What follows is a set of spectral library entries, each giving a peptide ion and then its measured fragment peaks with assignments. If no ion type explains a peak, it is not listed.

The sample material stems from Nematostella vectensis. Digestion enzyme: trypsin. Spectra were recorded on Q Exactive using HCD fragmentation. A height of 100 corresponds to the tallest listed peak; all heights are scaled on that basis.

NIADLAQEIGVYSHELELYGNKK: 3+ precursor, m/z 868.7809
200.139,100% (a2)
228.134,59% (b2)
299.171,12% (b3)
300.154,12% (internal-IAD)
414.195,13% (b4)
446.272,10% (y4)
527.283,7% (b5)
609.334,8% (y5)
722.407,7% (y6)
818.917,18% (y14++)
875.461,17% (y15++)
939.986,11% (y16++)
995.507,11% (y17-NH3++)
1004.006,9% (y17++)
1039.533,27% (y18++)
1096.070,13% (y19++)
1153.591,20% (y20++)
1180.601,13% (y21-NH3++)
1189.106,54% (y21++)
1230.636,9% (y10)
1317.682,13% (y11)
1480.745,16% (y12)
1636.825,17% (y14)
Certainty: very strong

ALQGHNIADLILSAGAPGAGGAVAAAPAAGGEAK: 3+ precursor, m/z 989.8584
216.098,9% (internal-SAG)
226.118,12% (internal-GAP)
283.140,7% (internal-GAPG)
311.171,9% (internal-AAAP)
329.182,10% (y3-H2O)
340.161,8% (internal-PGAGG)
411.198,27% (internal-PGAGGA)
460.732,7% (b9++)
461.235,17% (y5)
483.218,7% (internal-PAAGGE)
517.275,41% (b10++)
532.272,14% (y6)
573.816,35% (b11++)
621.314,4% (b6)
630.357,13% (b12++)
664.869,11% (b13-H2O++)
673.871,7% (b13++)
700.362,100% (y8)
711.870,90% (y18++)
734.393,12% (b7)
737.898,9% (b15++)
738.404,11% (b15++ isotope)
747.396,6% (y19++)
771.399,43% (y9)
805.432,4% (b8)
842.438,35% (y10)
913.473,63% (y11)
920.455,24% (b9)
1012.541,30% (y12)
1033.543,52% (b10)
1083.585,4% (y13)
1140.596,11% (y14)
1146.624,56% (b11)
1197.624,29% (y15)
1259.706,23% (b12)
1268.659,4% (y16)
1325.683,4% (y17)
1399.758,8% (b14-H2O)
1417.778,7% (b14)
1422.734,91% (y18)
1474.803,11% (b15)
1475.796,12% (b15 isotope)
1545.840,48% (b16)
1550.785,8% (y20)
Certainty: very strong

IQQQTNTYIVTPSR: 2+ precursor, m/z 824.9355
175.119,10% (y1)
225.123,13% (b2-NH3)
242.150,67% (b2)
257.124,25% (internal-QQ)
359.203,85% (y3)
370.209,20% (b3)
460.250,100% (y4)
559.321,59% (y5)
672.403,29% (y6)
759.388,7% (y13-H2O++)
835.466,24% (y7)
936.512,25% (y8)
1050.552,27% (y9)
1151.607,48% (y10)
1262.630,9% (y11-NH3)
1279.668,33% (y11)
1390.703,20% (y12-NH3)
1407.714,61% (y12)
Certainty: very strong

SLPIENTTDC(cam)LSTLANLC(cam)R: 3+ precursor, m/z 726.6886
171.077,4% (internal-ST-H2O)
173.129,54% (a2)
175.120,14% (y1)
183.113,5% (b2-H2O)
183.149,27% (internal-LP-CO)
189.087,5% (internal-ST)
201.123,32% (b2)
211.144,18% (internal-LP)
246.127,8% (internal-C(cam)L-CO)
274.121,6% (internal-C(cam)L)
298.176,7% (b3)
318.122,5% (y2-NH3)
335.149,15% (y2)
340.187,12% (internal-PIE)
448.234,12% (y3)
454.227,8% (internal-PIEN)
562.277,51% (y4)
616.290,5% (y5-NH3)
633.314,100% (y5)
746.399,42% (y6)
847.443,30% (y7)
916.473,6% (y8-H2O)
917.458,7% (y8-NH3)
934.474,45% (y8)
1047.559,7% (y9)
1113.487,4% (b10-H2O)
1114.493,5% (b10-H2O isotope)
1131.497,6% (b10)
Certainty: very strong